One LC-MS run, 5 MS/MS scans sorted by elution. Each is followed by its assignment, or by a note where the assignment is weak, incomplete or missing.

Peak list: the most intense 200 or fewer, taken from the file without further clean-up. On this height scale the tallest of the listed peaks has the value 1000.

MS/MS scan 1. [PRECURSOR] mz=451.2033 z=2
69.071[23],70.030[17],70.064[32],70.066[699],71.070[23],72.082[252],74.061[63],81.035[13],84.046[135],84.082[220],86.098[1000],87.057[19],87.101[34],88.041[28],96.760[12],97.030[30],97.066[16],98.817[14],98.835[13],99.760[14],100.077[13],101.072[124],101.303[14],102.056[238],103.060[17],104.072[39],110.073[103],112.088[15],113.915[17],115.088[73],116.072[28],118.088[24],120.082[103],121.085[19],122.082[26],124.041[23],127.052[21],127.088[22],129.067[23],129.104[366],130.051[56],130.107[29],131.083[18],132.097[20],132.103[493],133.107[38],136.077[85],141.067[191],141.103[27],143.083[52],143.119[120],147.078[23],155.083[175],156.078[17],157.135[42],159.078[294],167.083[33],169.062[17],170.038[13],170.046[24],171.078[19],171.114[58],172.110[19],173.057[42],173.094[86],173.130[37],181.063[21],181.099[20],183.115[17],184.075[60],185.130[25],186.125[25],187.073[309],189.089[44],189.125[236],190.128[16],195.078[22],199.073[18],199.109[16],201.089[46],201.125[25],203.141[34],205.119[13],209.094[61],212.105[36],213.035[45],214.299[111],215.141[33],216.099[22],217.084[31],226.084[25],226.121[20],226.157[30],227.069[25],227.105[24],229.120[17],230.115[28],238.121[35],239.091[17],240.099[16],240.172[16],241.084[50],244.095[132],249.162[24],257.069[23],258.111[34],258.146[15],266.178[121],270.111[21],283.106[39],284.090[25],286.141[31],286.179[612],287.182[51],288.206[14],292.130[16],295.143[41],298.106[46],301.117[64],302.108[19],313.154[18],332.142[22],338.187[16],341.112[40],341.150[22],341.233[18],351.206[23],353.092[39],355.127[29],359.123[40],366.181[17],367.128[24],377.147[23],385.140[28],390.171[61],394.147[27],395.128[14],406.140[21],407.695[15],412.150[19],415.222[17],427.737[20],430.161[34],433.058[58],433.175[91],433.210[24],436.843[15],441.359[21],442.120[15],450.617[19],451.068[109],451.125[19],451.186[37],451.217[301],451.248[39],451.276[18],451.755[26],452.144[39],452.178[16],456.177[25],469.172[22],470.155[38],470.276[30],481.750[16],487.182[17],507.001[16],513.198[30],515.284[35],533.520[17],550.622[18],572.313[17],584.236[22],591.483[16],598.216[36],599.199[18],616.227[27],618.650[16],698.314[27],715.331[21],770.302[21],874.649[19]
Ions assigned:
immonium P 70.06
immonium E-H2O 84.05
immonium L/I 86.10
immonium L/I 13C 87.10
immonium D 88.04
immonium Q 101.07
immonium E 102.06
immonium E 13C 103.06
y1 132.10
y1 13C 133.11
a2 159.08
b2-H2O 169.06
y2-H2O 171.11
b2 187.07
y2 189.13
y2 13C 190.13
a3 216.10
b3-H2O 226.08
b3 244.10
y3 286.18
y3 13C 287.18
int. GDQ 301.12
b4-H2O 341.11
b4 359.12
y4 415.22
int. EGDQ 430.16
b5-H2O 469.17
b5-NH3 470.16
b5 487.18
b6-H2O 598.22
b6-NH3 599.20
b6 616.23
y7 715.33
b8 770.30
Candidate sequences:
* GEGDQEPGL (confident)
Formula: C36H56N10O17

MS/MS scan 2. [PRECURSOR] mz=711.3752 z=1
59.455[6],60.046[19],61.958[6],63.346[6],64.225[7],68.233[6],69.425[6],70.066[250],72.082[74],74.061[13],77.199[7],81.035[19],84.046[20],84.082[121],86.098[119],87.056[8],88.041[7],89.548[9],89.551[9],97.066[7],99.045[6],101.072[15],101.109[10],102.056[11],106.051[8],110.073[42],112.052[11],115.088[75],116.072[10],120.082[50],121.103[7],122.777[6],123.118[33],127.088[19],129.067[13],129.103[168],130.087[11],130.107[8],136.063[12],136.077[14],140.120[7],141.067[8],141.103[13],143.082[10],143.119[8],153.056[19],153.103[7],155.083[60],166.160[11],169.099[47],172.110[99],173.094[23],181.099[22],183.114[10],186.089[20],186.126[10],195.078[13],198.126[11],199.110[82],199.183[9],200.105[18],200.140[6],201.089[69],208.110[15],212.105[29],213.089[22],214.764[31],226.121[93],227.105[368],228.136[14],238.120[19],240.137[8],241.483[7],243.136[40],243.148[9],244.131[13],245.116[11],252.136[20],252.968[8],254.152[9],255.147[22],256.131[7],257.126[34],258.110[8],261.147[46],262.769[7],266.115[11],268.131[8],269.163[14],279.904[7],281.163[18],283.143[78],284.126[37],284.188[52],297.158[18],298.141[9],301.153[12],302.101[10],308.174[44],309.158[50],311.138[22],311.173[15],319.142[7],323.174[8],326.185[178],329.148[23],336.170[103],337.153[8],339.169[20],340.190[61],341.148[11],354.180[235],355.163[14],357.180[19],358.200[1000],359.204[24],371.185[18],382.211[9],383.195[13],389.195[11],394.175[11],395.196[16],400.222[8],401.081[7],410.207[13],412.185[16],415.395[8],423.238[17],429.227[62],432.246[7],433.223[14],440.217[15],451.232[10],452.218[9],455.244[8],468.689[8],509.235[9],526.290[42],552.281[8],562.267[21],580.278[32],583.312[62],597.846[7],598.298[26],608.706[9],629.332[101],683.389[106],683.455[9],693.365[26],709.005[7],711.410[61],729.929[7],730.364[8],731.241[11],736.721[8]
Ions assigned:
immonium P 70.07
immonium E-H2O 84.05
immonium L/I 86.10
a2 101.07
immonium E 102.06
int. GP-CO 127.09
b2 129.07
int. PA-CO 141.10
int. GP 155.08
int. PA 169.10
b3 186.09
int. PE-CO 199.11
int. AGP 226.12
int. PE 227.11
y2-H2O 243.14
a4 255.15
y2 261.15
b4 283.14
int. AGPA 297.16
int. APE 298.14
int. GPAP 323.17
a5 326.19
b5-H2O 336.17
y3-H2O 340.19
b5 354.18
y3 358.20
y3 13C 359.20
int. PAPE 395.20
a6 423.24
b6-H2O 433.22
b6 451.23
y5 526.29
a7 552.28
b7-H2O 562.27
b7 580.28
y6 583.31
precursor-H2O 693.37
Candidate sequences:
* GAGPAPEL (fairly confident)
Formula: C31H50N8O11

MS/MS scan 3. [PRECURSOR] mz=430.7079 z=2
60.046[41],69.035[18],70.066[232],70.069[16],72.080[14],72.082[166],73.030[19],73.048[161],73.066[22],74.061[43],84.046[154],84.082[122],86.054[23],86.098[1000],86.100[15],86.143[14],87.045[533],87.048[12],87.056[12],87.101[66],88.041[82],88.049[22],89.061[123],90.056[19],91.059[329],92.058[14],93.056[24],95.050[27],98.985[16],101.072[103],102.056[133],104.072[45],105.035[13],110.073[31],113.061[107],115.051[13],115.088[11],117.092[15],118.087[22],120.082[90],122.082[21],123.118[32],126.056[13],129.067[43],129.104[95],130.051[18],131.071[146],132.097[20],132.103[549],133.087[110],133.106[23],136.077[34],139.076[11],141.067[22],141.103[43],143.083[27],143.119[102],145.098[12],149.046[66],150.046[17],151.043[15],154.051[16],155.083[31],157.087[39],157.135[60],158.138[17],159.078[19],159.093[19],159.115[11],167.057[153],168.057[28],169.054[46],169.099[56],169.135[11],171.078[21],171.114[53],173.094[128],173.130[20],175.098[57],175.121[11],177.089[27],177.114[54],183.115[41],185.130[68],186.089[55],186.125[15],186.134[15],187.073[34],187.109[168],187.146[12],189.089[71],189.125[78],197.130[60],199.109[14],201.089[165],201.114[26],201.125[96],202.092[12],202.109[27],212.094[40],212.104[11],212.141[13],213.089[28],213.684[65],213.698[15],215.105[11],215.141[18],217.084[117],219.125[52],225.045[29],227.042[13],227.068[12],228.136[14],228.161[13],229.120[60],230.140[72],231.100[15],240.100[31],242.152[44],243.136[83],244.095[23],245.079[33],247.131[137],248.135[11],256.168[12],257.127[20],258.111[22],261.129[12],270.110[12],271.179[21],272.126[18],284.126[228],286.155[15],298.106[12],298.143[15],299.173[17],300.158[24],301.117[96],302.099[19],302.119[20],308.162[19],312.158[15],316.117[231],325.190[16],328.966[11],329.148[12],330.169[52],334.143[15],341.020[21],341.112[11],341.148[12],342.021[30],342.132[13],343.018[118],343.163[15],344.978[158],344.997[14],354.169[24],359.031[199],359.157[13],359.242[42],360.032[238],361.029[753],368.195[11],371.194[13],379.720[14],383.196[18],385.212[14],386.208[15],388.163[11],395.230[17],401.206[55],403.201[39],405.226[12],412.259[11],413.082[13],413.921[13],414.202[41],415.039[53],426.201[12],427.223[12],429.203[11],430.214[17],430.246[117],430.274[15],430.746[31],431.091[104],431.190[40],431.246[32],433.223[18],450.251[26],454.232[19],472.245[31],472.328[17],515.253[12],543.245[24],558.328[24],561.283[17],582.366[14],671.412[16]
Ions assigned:
immonium E-H2O 84.05
immonium L/I 86.10
a1 102.06
y1 132.10
y1 13C 133.11
y2-H2O 171.11
a2 173.09
y2 189.13
b2 201.09
b2 13C 202.09
b3 272.13
int. EEG-H2O 298.11
y3-H2O 300.16
int. EEG 316.12
b4 343.16
a5 386.21
b5 414.20
y4-H2O 429.20
a6 515.25
b6 543.25
Candidate sequences:
* EAAAAEEGL (leaning)

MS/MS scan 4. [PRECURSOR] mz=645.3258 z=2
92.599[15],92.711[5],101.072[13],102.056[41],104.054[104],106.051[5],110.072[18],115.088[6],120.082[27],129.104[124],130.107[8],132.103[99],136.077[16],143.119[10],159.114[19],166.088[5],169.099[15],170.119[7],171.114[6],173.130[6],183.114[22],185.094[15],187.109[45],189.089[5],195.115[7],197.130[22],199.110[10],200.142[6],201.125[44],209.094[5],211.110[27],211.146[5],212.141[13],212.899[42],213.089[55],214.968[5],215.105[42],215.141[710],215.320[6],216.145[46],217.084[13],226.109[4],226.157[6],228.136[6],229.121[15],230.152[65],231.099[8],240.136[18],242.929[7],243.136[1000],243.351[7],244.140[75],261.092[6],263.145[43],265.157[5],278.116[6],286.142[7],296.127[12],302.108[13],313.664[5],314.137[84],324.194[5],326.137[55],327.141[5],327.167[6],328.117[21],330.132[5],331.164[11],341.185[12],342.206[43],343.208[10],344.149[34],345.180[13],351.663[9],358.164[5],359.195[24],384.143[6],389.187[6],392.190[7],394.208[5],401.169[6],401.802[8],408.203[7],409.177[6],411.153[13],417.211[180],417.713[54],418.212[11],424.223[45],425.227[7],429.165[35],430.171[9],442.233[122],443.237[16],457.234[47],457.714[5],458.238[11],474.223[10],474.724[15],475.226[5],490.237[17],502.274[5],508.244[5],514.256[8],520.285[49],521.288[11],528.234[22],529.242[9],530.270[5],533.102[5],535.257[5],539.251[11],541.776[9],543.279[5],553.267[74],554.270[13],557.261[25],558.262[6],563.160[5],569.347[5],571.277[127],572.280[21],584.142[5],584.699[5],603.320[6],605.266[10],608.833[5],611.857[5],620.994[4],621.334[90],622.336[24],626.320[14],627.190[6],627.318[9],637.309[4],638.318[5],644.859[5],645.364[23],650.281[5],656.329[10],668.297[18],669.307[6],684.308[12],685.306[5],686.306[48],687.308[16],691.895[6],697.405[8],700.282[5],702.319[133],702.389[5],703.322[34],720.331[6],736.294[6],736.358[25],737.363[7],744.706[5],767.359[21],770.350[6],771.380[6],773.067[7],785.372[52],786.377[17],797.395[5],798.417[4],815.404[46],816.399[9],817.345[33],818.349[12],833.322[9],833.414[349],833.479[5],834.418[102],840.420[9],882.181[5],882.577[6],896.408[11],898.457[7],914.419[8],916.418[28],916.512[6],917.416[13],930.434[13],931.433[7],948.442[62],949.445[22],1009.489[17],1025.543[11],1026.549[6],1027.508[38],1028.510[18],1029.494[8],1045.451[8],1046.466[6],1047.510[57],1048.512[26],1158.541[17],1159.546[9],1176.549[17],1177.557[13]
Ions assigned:
immonium E 102.06
immonium M 104.05
y1 132.10
int. DP-CO 185.09
int. VD-CO 187.11
int. DT-CO 189.09
int. EV-CO 201.13
int. EV-H2O 211.11
int. TK-H2O 212.14
int. DP 213.09
int. VD 215.11
a2 215.14
a2 13C 216.15
int. DT 217.08
int. EV 229.12
int. TK 230.15
b2 243.14
b2 13C 244.14
int. EM 261.09
y2 263.15
int. PDT-H2O 296.13
int. PDT 314.14
b3-H2O 324.19
int. EVD-H2O 326.14
int. EVD-H2O 13C 327.14
int. DTK-H2O 327.17
int. DPD 328.12
int. TKE-H2O 341.19
b3 342.21
b3 13C 343.21
int. EVD 344.15
int. DTK 345.18
int. TKE 359.20
int. KEM 389.19
y3 392.19
y7-H2O 2+ 408.20
y7 2+ 417.21
y7 2+ 13C 417.71
y7 2+ 13C2 418.21
int. DPDT 429.17
int. DPDT 13C 430.17
int. PDTK 442.23
int. PDTK 13C 443.24
b4 457.23
b4 13C 458.24
int. DTKE 474.22
y8 2+ 474.72
y8 2+ 13C 475.23
int. TKEM 490.24
y4-H2O 502.27
b9 2+ 514.26
y4 520.29
y4 13C 521.29
int. PDTKE 571.28
int. PDTKE 13C 572.28
y5-H2O 603.32
y5 621.33
y5 13C 622.34
int. PDTKEM 702.32
int. PDTKEM 13C 703.32
y6 736.36
y6 13C 737.36
y7-H2O 815.40
y7-H2O 13C 816.40
y7 833.41
y7 13C 834.42
b8 898.46
y8-H2O 930.43
y8-H2O 13C 931.43
y8 948.44
y8 13C 949.45
b9-H2O 1009.49
b9 1027.51
b9 13C 1028.51
y9-H2O 1029.49
y9 1047.51
y9 13C 1048.51
b10 1158.54
b10 13C 1159.55
y10 1176.55
y10 13C 1177.56
Candidate sequences:
* IEVDPDTKEML (confident)
Formula: C55H92N12O21S

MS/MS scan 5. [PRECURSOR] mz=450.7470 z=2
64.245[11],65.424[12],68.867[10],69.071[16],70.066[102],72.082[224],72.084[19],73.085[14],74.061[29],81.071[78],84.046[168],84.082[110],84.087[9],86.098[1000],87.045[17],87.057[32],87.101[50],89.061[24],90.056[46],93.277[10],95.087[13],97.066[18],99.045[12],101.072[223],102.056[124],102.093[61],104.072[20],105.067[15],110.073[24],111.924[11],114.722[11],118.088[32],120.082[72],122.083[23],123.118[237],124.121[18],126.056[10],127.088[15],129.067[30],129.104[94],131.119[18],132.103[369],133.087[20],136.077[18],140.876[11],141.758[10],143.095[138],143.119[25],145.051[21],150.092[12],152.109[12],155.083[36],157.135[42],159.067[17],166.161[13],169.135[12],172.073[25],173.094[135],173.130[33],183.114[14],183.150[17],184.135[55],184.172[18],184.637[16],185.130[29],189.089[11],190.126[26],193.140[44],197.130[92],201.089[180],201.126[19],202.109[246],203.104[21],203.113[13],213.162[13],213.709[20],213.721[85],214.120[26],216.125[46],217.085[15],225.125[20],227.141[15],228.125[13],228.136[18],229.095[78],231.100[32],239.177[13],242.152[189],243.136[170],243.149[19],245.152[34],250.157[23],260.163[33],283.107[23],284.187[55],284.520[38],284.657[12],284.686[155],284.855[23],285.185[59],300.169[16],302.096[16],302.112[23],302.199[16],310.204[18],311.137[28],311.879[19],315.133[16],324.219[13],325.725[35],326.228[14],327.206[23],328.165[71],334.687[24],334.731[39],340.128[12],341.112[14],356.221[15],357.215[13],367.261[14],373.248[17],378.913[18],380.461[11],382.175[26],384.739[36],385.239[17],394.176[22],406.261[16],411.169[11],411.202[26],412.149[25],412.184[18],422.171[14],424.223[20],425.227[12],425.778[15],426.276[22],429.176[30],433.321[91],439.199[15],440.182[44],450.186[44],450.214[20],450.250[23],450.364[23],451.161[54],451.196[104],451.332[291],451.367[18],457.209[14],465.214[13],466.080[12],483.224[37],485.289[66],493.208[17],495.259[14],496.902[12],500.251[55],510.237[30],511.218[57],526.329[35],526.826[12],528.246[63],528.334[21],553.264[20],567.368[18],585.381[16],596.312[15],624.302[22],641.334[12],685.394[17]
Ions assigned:
immonium V 72.08
immonium V 13C 73.09
immonium E-H2O 84.05
immonium L/I 86.10
immonium N 87.06
immonium L/I 13C 87.10
immonium Q 101.07
immonium E 102.06
y1 132.10
a2 173.09
b2 201.09
int. GGV 214.12
int. NGG 229.10
y2-H2O 242.15
y2-NH3 243.14
y2 260.16
b3 315.13
int. GGVL 327.21
int. NGGV 328.17
y3-NH3 356.22
y3 373.25
b5-H2O 411.17
b5-NH3 412.15
b5 429.18
a6 500.25
b6-H2O 510.24
b6-NH3 511.22
b6 528.25
b7-NH3 624.30
b7 641.33
Candidate sequences:
* AENGGVLQL (confident)
Formula: C38H65N11O14

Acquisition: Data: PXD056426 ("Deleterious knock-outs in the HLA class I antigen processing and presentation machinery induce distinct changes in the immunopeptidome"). The biological material was derived from Homo sapiens. Take into account that no protease digestion was applied to these peptides. How were the spectra acquired? On Q Exactive HF, using HCD.